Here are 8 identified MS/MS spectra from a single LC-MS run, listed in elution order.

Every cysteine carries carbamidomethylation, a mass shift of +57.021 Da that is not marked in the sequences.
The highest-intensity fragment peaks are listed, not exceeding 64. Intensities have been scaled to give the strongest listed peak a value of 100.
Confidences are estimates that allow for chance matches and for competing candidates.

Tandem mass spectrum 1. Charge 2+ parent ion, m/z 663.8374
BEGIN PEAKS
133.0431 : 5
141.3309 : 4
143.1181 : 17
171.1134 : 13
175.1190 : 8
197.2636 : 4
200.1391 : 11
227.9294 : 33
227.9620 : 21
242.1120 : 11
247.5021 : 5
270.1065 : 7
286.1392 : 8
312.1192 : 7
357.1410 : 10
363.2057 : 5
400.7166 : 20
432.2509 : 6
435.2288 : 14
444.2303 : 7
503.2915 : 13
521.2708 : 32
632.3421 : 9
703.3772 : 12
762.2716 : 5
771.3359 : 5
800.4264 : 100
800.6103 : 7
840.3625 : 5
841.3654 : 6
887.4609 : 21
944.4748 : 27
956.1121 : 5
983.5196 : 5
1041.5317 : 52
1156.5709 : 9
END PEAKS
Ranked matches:
1. AVDPGSPAEASGLR (0.99)
Monoisotopic mass: 1325.6575 Da | Matched intensity: 75% | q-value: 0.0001
Fragment ions:
BEGIN PEAKS
133.0431 : 5 "n/a"
141.3309 : 4 "n/a"
143.1181 : 17 "a2"
171.1134 : 13 "b2"
175.1190 : 8 "y1"
197.2636 : 4 "n/a"
200.1391 : 11 "n/a"
227.9294 : 33 "n/a"
227.9620 : 21 "n/a"
242.1120 : 11 "internal-PGS"
247.5021 : 5 "n/a"
270.1065 : 7 "internal-DPG"
286.1392 : 8 "b3"
312.1192 : 7 "n/a"
357.1410 : 10 "internal-DPGS"
363.2057 : 5 "n/a"
400.7166 : 20 "y8++"
432.2509 : 6 "y4"
435.2288 : 14 "y9-H2O++"
444.2303 : 7 "y9++"
503.2915 : 13 "y5"
521.2708 : 32 "y11++"
632.3421 : 9 "y6"
703.3772 : 12 "y7"
762.2716 : 5 "n/a"
771.3359 : 5 "n/a"
800.4264 : 100 "y8"
800.6103 : 7 "n/a"
840.3625 : 5 "n/a"
841.3654 : 6 "n/a"
887.4609 : 21 "y9"
944.4748 : 27 "y10"
956.1121 : 5 "n/a"
983.5196 : 5 "n/a"
1041.5317 : 52 "y11"
1156.5709 : 9 "y12"
END PEAKS

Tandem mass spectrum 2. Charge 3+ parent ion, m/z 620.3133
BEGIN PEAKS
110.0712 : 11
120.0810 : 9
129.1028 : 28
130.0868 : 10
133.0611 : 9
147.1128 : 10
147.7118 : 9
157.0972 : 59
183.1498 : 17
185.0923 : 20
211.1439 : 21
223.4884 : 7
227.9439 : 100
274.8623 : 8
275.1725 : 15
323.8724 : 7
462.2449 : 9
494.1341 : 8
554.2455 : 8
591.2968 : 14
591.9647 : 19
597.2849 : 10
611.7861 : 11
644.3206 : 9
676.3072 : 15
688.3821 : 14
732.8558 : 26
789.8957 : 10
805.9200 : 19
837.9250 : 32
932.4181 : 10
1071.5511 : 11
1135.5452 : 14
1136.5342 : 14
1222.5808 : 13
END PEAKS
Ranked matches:
1. SPPLLESPDASRESM(+15.99)VK (0.90)
Monoisotopic mass: 1857.9142 Da | Matched intensity: 46% | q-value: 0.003
Fragment ions:
BEGIN PEAKS
110.0712 : 11 "n/a"
120.0810 : 9 "n/a"
129.1028 : 28 "y1-H2O"
130.0868 : 10 "y1-NH3"
133.0611 : 9 "n/a"
147.1128 : 10 "y1"
147.7118 : 9 "n/a"
157.0972 : 59 "a2"
183.1498 : 17 "n/a"
185.0923 : 20 "b2"
211.1439 : 21 "n/a"
223.4884 : 7 "n/a"
227.9439 : 100 "n/a"
274.8623 : 8 "n/a"
275.1725 : 15 "n/a"
323.8724 : 7 "n/a"
462.2449 : 9 "y4-H2O"
494.1341 : 8 "n/a"
554.2455 : 8 "n/a"
591.2968 : 14 "n/a"
591.9647 : 19 "n/a"
597.2849 : 10 "n/a"
611.7861 : 11 "y11++"
644.3206 : 9 "n/a"
676.3072 : 15 "y12++"
688.3821 : 14 "n/a"
732.8558 : 26 "y13++"
789.8957 : 10 "n/a"
805.9200 : 19 "y15-CH4SO++"
837.9250 : 32 "y15++"
932.4181 : 10 "n/a"
1071.5511 : 11 "y10-CH4SO"
1135.5452 : 14 "y10"
1136.5342 : 14 "n/a"
1222.5808 : 13 "y11"
END PEAKS

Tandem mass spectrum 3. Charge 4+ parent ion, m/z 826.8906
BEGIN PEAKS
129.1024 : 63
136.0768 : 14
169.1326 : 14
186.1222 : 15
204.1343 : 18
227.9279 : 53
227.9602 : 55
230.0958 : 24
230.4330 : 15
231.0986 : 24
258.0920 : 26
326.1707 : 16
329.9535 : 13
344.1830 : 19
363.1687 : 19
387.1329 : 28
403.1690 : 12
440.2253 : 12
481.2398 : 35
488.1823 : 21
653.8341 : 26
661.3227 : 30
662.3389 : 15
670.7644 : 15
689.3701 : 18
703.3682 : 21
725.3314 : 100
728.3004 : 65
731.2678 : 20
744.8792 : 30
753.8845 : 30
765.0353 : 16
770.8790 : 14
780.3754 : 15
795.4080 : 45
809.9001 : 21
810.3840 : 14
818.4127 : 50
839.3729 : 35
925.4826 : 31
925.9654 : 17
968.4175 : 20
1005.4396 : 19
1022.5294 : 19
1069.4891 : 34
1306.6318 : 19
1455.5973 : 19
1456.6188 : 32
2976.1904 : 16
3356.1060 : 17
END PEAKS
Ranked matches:
1. IKETKEVYEGEVTELTPCETENPM(+15.99)GGYGK (0.90)
Monoisotopic mass: 3303.5163 Da | Matched intensity: 60% | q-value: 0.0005
Fragment ions:
BEGIN PEAKS
129.1024 : 63 "y1-H2O"
136.0768 : 14 "imm(Y)"
169.1326 : 14 "n/a"
186.1222 : 15 "n/a"
204.1343 : 18 "y2"
227.9279 : 53 "n/a"
227.9602 : 55 "n/a"
230.0958 : 24 "internal-PC-CO"
230.4330 : 15 "n/a"
231.0986 : 24 "internal-ET"
258.0920 : 26 "internal-PC"
326.1707 : 16 "internal-TEL-H2O"
329.9535 : 13 "n/a"
344.1830 : 19 "internal-TEL"
363.1687 : 19 "y7++"
387.1329 : 28 "internal-PCE"
403.1690 : 12 "n/a"
440.2253 : 12 "n/a"
481.2398 : 35 "y5"
488.1823 : 21 "internal-TPCE"
653.8341 : 26 "b11++"
661.3227 : 30 "n/a"
662.3389 : 15 "n/a"
670.7644 : 15 "y12-H2O++"
689.3701 : 18 "n/a"
703.3682 : 21 "b12++"
725.3314 : 100 "y7"
728.3004 : 65 "y13++"
731.2678 : 20 "internal-PCETEN"
744.8792 : 30 "b13-H2O++"
753.8845 : 30 "b13++"
765.0353 : 16 "n/a"
770.8790 : 14 "n/a"
780.3754 : 15 "n/a"
795.4080 : 45 "n/a"
809.9001 : 21 "b14-NH3++"
810.3840 : 14 "n/a"
818.4127 : 50 "b14++"
839.3729 : 35 "y8"
925.4826 : 31 "b16++"
925.9654 : 17 "n/a"
968.4175 : 20 "y9"
1005.4396 : 19 "n/a"
1022.5294 : 19 "n/a"
1069.4891 : 34 "n/a"
1306.6318 : 19 "n/a"
1455.5973 : 19 "y13"
1456.6188 : 32 "n/a"
2976.1904 : 16 "n/a"
3356.1060 : 17 "n/a"
END PEAKS

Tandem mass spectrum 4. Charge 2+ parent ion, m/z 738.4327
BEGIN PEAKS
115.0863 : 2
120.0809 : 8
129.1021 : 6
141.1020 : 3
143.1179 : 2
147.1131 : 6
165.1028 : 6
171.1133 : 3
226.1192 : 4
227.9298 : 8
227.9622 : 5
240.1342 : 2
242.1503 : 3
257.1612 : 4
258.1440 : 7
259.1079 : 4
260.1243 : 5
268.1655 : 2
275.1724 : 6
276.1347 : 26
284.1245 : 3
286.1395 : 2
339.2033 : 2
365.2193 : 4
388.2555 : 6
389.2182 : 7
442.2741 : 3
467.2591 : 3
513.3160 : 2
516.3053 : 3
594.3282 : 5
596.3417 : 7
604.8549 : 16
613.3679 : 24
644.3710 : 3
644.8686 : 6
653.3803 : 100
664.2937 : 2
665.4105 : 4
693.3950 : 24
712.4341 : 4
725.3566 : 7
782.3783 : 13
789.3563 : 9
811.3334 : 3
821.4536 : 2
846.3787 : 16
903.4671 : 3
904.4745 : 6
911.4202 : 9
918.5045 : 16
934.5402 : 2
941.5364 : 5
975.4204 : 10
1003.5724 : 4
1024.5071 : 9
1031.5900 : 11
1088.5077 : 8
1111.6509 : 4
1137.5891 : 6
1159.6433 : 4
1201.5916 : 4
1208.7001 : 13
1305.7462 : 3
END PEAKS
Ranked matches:
1. VAPPGLTQVPQIQK (0.99)
Monoisotopic mass: 1474.8508 Da | Matched intensity: 49% | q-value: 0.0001
Fragment ions:
BEGIN PEAKS
115.0863 : 2 "n/a"
120.0809 : 8 "n/a"
129.1021 : 6 "y1-H2O"
141.1020 : 3 "n/a"
143.1179 : 2 "a2"
147.1131 : 6 "y1"
165.1028 : 6 "n/a"
171.1133 : 3 "b2"
226.1192 : 4 "internal-PQ"
227.9298 : 8 "n/a"
227.9622 : 5 "n/a"
240.1342 : 2 "n/a"
242.1503 : 3 "internal-QI"
257.1612 : 4 "y2-H2O"
258.1440 : 7 "y2-NH3"
259.1079 : 4 "n/a"
260.1243 : 5 "n/a"
268.1655 : 2 "b3"
275.1724 : 6 "y2"
276.1347 : 26 "n/a"
284.1245 : 3 "n/a"
286.1395 : 2 "n/a"
339.2033 : 2 "internal-PQI"
365.2193 : 4 "b4"
388.2555 : 6 "y3"
389.2182 : 7 "n/a"
442.2741 : 3 "n/a"
467.2591 : 3 "internal-PQIQ"
513.3160 : 2 "n/a"
516.3053 : 3 "n/a"
594.3282 : 5 "internal-PPGLTQ"
596.3417 : 7 "y5-NH3"
604.8549 : 16 "y11++"
613.3679 : 24 "y5"
644.3710 : 3 "y12-H2O++"
644.8686 : 6 "y12-NH3++"
653.3803 : 100 "y12++"
664.2937 : 2 "n/a"
665.4105 : 4 "n/a"
693.3950 : 24 "n/a"
712.4341 : 4 "y6"
725.3566 : 7 "n/a"
782.3783 : 13 "n/a"
789.3563 : 9 "n/a"
811.3334 : 3 "n/a"
821.4536 : 2 "n/a"
846.3787 : 16 "n/a"
903.4671 : 3 "n/a"
904.4745 : 6 "n/a"
911.4202 : 9 "n/a"
918.5045 : 16 "n/a"
934.5402 : 2 "n/a"
941.5364 : 5 "y8"
975.4204 : 10 "n/a"
1003.5724 : 4 "n/a"
1024.5071 : 9 "n/a"
1031.5900 : 11 "n/a"
1088.5077 : 8 "n/a"
1111.6509 : 4 "y10"
1137.5891 : 6 "n/a"
1159.6433 : 4 "n/a"
1201.5916 : 4 "n/a"
1208.7001 : 13 "y11"
1305.7462 : 3 "y12"
END PEAKS
Probable second peptide in the scan: FQILEGPPESM(+15.99)GR (2+, m/z 738.86): b2 276.1347, b3 389.2182, y7 789.3563, y8 846.3787, y9 975.4204, y10 1088.5077, y11 1201.5916

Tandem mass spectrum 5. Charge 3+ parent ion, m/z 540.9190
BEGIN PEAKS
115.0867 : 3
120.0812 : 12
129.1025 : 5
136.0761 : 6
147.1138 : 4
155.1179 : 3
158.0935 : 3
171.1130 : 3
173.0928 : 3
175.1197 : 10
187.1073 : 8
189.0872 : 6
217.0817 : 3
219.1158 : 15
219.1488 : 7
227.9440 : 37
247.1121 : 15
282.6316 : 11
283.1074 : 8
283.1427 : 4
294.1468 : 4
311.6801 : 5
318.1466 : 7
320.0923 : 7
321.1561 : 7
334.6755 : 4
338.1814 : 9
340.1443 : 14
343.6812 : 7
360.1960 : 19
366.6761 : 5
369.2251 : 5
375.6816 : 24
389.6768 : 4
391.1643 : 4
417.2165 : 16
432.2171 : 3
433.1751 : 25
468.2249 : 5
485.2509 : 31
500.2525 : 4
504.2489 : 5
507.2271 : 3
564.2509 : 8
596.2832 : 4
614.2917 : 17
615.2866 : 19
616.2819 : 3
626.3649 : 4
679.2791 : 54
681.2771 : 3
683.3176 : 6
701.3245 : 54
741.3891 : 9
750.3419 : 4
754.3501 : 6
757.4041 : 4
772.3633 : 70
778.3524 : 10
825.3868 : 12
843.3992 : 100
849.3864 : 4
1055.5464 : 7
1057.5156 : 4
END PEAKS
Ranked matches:
1. M(+15.99)VIGM(+15.99)DVAASEFYR (0.99)
Monoisotopic mass: 1619.7324 Da | Matched intensity: 70% | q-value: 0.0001 | From protein: Gamma-enolase (Eno2, P17183) | Species: Mus musculus
Fragment ions:
BEGIN PEAKS
115.0867 : 3 "n/a"
120.0812 : 12 "imm(F)"
129.1025 : 5 "n/a"
136.0761 : 6 "imm(Y)"
147.1138 : 4 "n/a"
155.1179 : 3 "n/a"
158.0935 : 3 "y1-NH3"
171.1130 : 3 "internal-IG"
173.0928 : 3 "n/a"
175.1197 : 10 "y1"
187.1073 : 8 "n/a"
189.0872 : 6 "internal-SE-CO"
217.0817 : 3 "internal-SE"
219.1158 : 15 "a2"
219.1488 : 7 "n/a"
227.9440 : 37 "n/a"
247.1121 : 15 "b2"
282.6316 : 11 "n/a"
283.1074 : 8 "n/a"
283.1427 : 4 "n/a"
294.1468 : 4 "n/a"
311.6801 : 5 "n/a"
318.1466 : 7 "internal-IGM(+15.99)"
320.0923 : 7 "internal-GM(+15.99)D"
321.1561 : 7 "y2-NH3"
334.6755 : 4 "n/a"
338.1814 : 9 "y2"
340.1443 : 14 "n/a"
343.6812 : 7 "n/a"
360.1960 : 19 "b3"
366.6761 : 5 "n/a"
369.2251 : 5 "n/a"
375.6816 : 24 "n/a"
389.6768 : 4 "n/a"
391.1643 : 4 "n/a"
417.2165 : 16 "b4"
432.2171 : 3 "n/a"
433.1751 : 25 "internal-IGM(+15.99)D"
468.2249 : 5 "y3-NH3"
485.2509 : 31 "y3"
500.2525 : 4 "b5-CH4SO"
504.2489 : 5 "n/a"
507.2271 : 3 "n/a"
564.2509 : 8 "b5"
596.2832 : 4 "y4-H2O"
614.2917 : 17 "y4"
615.2866 : 19 "n/a"
616.2819 : 3 "n/a"
626.3649 : 4 "n/a"
679.2791 : 54 "b6"
681.2771 : 3 "n/a"
683.3176 : 6 "y5-H2O"
701.3245 : 54 "y5"
741.3891 : 9 "n/a"
750.3419 : 4 "n/a"
754.3501 : 6 "y6-H2O"
757.4041 : 4 "n/a"
772.3633 : 70 "y6"
778.3524 : 10 "b7"
825.3868 : 12 "y7-H2O"
843.3992 : 100 "y7"
849.3864 : 4 "b8"
1055.5464 : 7 "n/a"
1057.5156 : 4 "n/a"
END PEAKS

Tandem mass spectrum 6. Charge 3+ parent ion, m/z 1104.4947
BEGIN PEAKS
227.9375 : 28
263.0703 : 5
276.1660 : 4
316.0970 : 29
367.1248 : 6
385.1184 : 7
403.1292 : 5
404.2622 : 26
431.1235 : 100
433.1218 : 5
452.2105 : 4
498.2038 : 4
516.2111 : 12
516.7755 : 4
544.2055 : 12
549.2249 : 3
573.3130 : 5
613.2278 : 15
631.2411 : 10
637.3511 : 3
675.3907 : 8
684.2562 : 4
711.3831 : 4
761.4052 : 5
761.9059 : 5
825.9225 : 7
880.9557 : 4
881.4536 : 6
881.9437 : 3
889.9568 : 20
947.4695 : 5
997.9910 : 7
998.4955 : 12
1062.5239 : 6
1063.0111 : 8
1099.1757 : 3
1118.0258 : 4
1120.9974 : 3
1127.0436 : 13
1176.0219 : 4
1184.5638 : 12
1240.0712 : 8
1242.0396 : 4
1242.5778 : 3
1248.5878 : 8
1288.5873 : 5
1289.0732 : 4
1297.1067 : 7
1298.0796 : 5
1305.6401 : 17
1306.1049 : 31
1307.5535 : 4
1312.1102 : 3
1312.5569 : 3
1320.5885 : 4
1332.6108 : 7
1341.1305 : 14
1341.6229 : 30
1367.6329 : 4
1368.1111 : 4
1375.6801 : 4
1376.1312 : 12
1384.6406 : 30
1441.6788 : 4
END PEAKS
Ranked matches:
1. (-17.03)-QGM(+15.99)DLSANQDEETDQETFQLEIDRDTRK (0.99)
Monoisotopic mass: 3310.4532 Da | Matched intensity: 73% | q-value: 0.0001
Fragment ions:
BEGIN PEAKS
227.9375 : 28 "n/a"
263.0703 : 5 "internal-M(+15.99)D"
276.1660 : 4 "n/a"
316.0970 : 29 "b3"
367.1248 : 6 "b4-CH4SO"
385.1184 : 7 "n/a"
403.1292 : 5 "a4"
404.2622 : 26 "y3"
431.1235 : 100 "b4"
433.1218 : 5 "n/a"
452.2105 : 4 "n/a"
498.2038 : 4 "n/a"
516.2111 : 12 "a5"
516.7755 : 4 "y8++"
544.2055 : 12 "b5"
549.2249 : 3 "n/a"
573.3130 : 5 "y9++"
613.2278 : 15 "b6-H2O"
631.2411 : 10 "b6"
637.3511 : 3 "y10++"
675.3907 : 8 "y5"
684.2562 : 4 "b7-H2O"
711.3831 : 4 "n/a"
761.4052 : 5 "y12++"
761.9059 : 5 "y12++ isotope"
825.9225 : 7 "y13++"
880.9557 : 4 "y14-H2O++"
881.4536 : 6 "y14-NH3++"
881.9437 : 3 "n/a"
889.9568 : 20 "y14++"
947.4695 : 5 "y15++"
997.9910 : 7 "y16++"
998.4955 : 12 "y16++ isotope"
1062.5239 : 6 "y17++"
1063.0111 : 8 "n/a"
1099.1757 : 3 "n/a"
1118.0258 : 4 "y18-H2O++"
1120.9974 : 3 "n/a"
1127.0436 : 13 "y18++"
1176.0219 : 4 "y19-NH3++"
1184.5638 : 12 "y19++"
1240.0712 : 8 "y20-NH3++"
1242.0396 : 4 "n/a"
1242.5778 : 3 "n/a"
1248.5878 : 8 "y20++"
1288.5873 : 5 "n/a"
1289.0732 : 4 "n/a"
1297.1067 : 7 "y21-NH3++"
1298.0796 : 5 "n/a"
1305.6401 : 17 "n/a"
1306.1049 : 31 "n/a"
1307.5535 : 4 "n/a"
1312.1102 : 3 "n/a"
1312.5569 : 3 "n/a"
1320.5885 : 4 "n/a"
1332.6108 : 7 "y22-NH3++"
1341.1305 : 14 "y22++"
1341.6229 : 30 "y22++ isotope"
1367.6329 : 4 "n/a"
1368.1111 : 4 "n/a"
1375.6801 : 4 "n/a"
1376.1312 : 12 "y23-NH3++"
1384.6406 : 30 "y23++"
1441.6788 : 4 "n/a"
END PEAKS

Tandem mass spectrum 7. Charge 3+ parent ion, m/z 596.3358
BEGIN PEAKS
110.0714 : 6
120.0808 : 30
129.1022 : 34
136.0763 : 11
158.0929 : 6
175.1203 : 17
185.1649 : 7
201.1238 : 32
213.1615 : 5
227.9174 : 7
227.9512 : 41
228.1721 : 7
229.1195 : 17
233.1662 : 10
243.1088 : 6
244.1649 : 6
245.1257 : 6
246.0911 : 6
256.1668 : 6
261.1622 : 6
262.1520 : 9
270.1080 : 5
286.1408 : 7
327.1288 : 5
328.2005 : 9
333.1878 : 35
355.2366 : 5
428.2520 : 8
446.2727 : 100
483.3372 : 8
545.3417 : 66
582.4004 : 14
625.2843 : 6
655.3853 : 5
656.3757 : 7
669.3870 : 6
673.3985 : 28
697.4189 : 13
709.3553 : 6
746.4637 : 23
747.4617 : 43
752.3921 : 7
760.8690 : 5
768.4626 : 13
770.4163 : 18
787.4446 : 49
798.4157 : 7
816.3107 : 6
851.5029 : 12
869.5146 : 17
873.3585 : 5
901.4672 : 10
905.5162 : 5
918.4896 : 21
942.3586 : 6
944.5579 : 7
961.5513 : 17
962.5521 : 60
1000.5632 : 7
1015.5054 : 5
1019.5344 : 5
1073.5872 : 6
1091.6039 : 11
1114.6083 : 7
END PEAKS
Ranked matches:
1. VKLAAVDATMNQVLASR (0.99)
Monoisotopic mass: 1785.9771 Da | Matched intensity: 56% | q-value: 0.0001 | From protein: Protein disulfide-isomerase A6 (Pdia6, Q3TML0) | Species: Mus musculus
Fragment ions:
BEGIN PEAKS
110.0714 : 6 "n/a"
120.0808 : 30 "n/a"
129.1022 : 34 "n/a"
136.0763 : 11 "n/a"
158.0929 : 6 "y1-NH3"
175.1203 : 17 "y1"
185.1649 : 7 "internal-VL-CO"
201.1238 : 32 "n/a"
213.1615 : 5 "internal-VL"
227.9174 : 7 "n/a"
227.9512 : 41 "n/a"
228.1721 : 7 "b2"
229.1195 : 17 "n/a"
233.1662 : 10 "b5-H2O++"
243.1088 : 6 "internal-NQ"
244.1649 : 6 "n/a"
245.1257 : 6 "y2-NH3"
246.0911 : 6 "internal-MN"
256.1668 : 6 "internal-LAA"
261.1622 : 6 "n/a"
262.1520 : 9 "y2"
270.1080 : 5 "n/a"
286.1408 : 7 "internal-AVD"
327.1288 : 5 "n/a"
328.2005 : 9 "y6-H2O++"
333.1878 : 35 "y3"
355.2366 : 5 "internal-LAAV"
428.2520 : 8 "n/a"
446.2727 : 100 "y4"
483.3372 : 8 "b5"
545.3417 : 66 "y5"
582.4004 : 14 "b6"
625.2843 : 6 "n/a"
655.3853 : 5 "y6-H2O"
656.3757 : 7 "y6-NH3"
669.3870 : 6 "n/a"
673.3985 : 28 "y6"
697.4189 : 13 "b7"
709.3553 : 6 "n/a"
746.4637 : 23 "n/a"
747.4617 : 43 "n/a"
752.3921 : 7 "n/a"
760.8690 : 5 "n/a"
768.4626 : 13 "b8"
770.4163 : 18 "y7-NH3"
787.4446 : 49 "y7"
798.4157 : 7 "b16-NH3++"
816.3107 : 6 "n/a"
851.5029 : 12 "b9-H2O"
869.5146 : 17 "b9"
873.3585 : 5 "n/a"
901.4672 : 10 "y8-NH3"
905.5162 : 5 "n/a"
918.4896 : 21 "y8"
942.3586 : 6 "n/a"
944.5579 : 7 "n/a"
961.5513 : 17 "n/a"
962.5521 : 60 "n/a"
1000.5632 : 7 "b10"
1015.5054 : 5 "n/a"
1019.5344 : 5 "y9"
1073.5872 : 6 "n/a"
1091.6039 : 11 "n/a"
1114.6083 : 7 "b11"
END PEAKS

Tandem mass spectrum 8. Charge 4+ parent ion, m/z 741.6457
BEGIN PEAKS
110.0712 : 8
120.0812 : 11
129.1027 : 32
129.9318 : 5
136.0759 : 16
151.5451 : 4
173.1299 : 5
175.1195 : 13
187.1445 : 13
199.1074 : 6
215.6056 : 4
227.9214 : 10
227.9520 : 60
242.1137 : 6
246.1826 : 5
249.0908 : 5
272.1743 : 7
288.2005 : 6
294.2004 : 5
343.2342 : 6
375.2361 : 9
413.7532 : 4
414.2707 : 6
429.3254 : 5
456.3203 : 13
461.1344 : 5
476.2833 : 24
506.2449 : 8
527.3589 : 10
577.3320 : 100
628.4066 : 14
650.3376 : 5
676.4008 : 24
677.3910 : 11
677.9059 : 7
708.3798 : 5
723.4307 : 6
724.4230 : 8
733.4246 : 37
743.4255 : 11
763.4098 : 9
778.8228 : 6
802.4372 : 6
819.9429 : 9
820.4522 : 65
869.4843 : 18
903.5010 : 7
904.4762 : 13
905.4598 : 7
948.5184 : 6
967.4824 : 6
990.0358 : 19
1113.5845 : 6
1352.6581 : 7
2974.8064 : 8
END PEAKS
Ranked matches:
1. TLKLATPTYGDLNHLVSATM(+15.99)SGVTTSLR (0.99)
Monoisotopic mass: 2962.5434 Da | Matched intensity: 64% | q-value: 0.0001 | From protein: Tubulin beta-3 chain (Tubb3, Q9ERD7) | Species: Mus musculus
Fragment ions:
BEGIN PEAKS
110.0712 : 8 "imm(H)"
120.0812 : 11 "n/a"
129.1027 : 32 "n/a"
129.9318 : 5 "n/a"
136.0759 : 16 "imm(Y)"
151.5451 : 4 "n/a"
173.1299 : 5 "n/a"
175.1195 : 13 "y1"
187.1445 : 13 "a2"
199.1074 : 6 "internal-TP"
215.6056 : 4 "n/a"
227.9214 : 10 "n/a"
227.9520 : 60 "n/a"
242.1137 : 6 "n/a"
246.1826 : 5 "n/a"
249.0908 : 5 "internal-TM(+15.99)"
272.1743 : 7 "n/a"
288.2005 : 6 "y2"
294.2004 : 5 "n/a"
343.2342 : 6 "b3"
375.2361 : 9 "y3"
413.7532 : 4 "b8++"
414.2707 : 6 "internal-KLAT"
429.3254 : 5 "n/a"
456.3203 : 13 "b4"
461.1344 : 5 "n/a"
476.2833 : 24 "y4"
506.2449 : 8 "n/a"
527.3589 : 10 "b5"
577.3320 : 100 "y5"
628.4066 : 14 "b6"
650.3376 : 5 "n/a"
676.4008 : 24 "y6"
677.3910 : 11 "n/a"
677.9059 : 7 "n/a"
708.3798 : 5 "n/a"
723.4307 : 6 "n/a"
724.4230 : 8 "n/a"
733.4246 : 37 "y7"
743.4255 : 11 "n/a"
763.4098 : 9 "b14++"
778.8228 : 6 "n/a"
802.4372 : 6 "y8-H2O"
819.9429 : 9 "b15++"
820.4522 : 65 "y8"
869.4843 : 18 "b16++"
903.5010 : 7 "n/a"
904.4762 : 13 "b17-NH3++"
905.4598 : 7 "n/a"
948.5184 : 6 "b18++"
967.4824 : 6 "y9"
990.0358 : 19 "b19-H2O++"
1113.5845 : 6 "n/a"
1352.6581 : 7 "n/a"
2974.8064 : 8 "n/a"
END PEAKS

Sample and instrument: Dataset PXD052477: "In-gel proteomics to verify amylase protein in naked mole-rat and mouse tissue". The study's record names Mus musculus and Heterocephalus glaber. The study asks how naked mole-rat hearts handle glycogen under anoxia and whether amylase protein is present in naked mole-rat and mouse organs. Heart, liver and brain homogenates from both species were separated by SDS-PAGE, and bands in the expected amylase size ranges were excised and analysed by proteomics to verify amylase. Recorded for this sample: extract: in-gel tryptic digest. The peptides result from digestion with trypsin. Note that the data were acquired on Orbitrap Exploris 480 with HCD fragmentation.